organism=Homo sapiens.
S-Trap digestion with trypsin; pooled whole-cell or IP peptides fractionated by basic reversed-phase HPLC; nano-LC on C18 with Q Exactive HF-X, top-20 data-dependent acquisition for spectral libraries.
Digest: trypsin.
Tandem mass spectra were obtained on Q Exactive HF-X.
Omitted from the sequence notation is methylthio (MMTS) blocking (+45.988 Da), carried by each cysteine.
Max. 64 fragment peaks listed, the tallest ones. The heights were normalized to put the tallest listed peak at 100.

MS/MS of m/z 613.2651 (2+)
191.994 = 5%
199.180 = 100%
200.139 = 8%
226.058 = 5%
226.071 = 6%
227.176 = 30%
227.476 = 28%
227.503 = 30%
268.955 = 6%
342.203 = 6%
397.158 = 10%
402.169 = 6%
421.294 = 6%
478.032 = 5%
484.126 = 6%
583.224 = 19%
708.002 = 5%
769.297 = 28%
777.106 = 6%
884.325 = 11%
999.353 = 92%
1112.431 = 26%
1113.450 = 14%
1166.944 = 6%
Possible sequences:
- ILDDWGETCK | 0.99
Modified residues: only the fixed ones
Calculated mass: 1224.5155 Da
Error: +0.1 ppm
Intensity explained: 69%
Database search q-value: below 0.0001
Protein match: Mesencephalic astrocyte-derived neurotrophic factor (MANF, P55145)
Taxon: Homo sapiens
Observed mass: 1224.516 Da
Stretches of unproven order: G6-E7, T8-K10
Marked peaks: a2 = 199.18; y8 = 999.35; b2 = 227.18; y6 = 769.30; y9 = 1112.43; y5 = 583.22; y7 = 884.33; y3 = 397.16; b3 = 342.20